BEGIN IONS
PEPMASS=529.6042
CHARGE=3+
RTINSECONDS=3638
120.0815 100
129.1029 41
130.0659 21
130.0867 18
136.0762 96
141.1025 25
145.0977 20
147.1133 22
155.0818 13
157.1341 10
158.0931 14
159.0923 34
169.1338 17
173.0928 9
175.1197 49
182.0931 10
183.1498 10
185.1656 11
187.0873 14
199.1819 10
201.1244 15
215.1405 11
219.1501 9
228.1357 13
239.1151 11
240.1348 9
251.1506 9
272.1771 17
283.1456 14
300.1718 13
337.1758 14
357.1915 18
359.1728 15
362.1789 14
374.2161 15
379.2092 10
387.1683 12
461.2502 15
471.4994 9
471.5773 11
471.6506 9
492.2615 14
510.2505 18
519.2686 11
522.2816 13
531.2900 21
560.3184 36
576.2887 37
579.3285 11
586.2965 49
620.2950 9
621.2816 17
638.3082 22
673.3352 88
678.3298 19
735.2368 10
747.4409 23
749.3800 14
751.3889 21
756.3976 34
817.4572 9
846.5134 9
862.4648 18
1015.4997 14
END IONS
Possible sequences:
1) QLHMQLYPGWSAR	99%
Molecular formula: C72H107N21O18S | Share of listed intensity explained: 34% | Bonds covered: 8 of 12 | Precursor neutral mass: 1585.791 Da
Labelled peaks: 136.0762 = imm Y; 158.0931 = y1-NH3; 159.0923 = imm W; 175.1197 = y1; 337.1758 = y6++; 362.1789 = b3-NH3; 379.2092 = b3; 510.2505 = b4; 519.2686 = y4; 576.2887 = y5; 620.2950 = b5-H2O; 621.2816 = b5-NH3; 638.3082 = b5; 673.3352 = y6; 751.3889 = b6

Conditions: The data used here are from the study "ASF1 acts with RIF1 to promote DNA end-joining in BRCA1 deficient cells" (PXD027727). The sample material stems from Homo sapiens. Conditions of this sample: strain: HEK293T; material: cells; genotype: SFB tag knock-in at endogenous RIF1 N-terminus; treatment: bait: SFB-RIF1; extract: chromatin fraction, tandem affinity purification. Proteolysis was carried out with trypsin. Fragmentation by HCD; spectra measured on Q Exactive HF.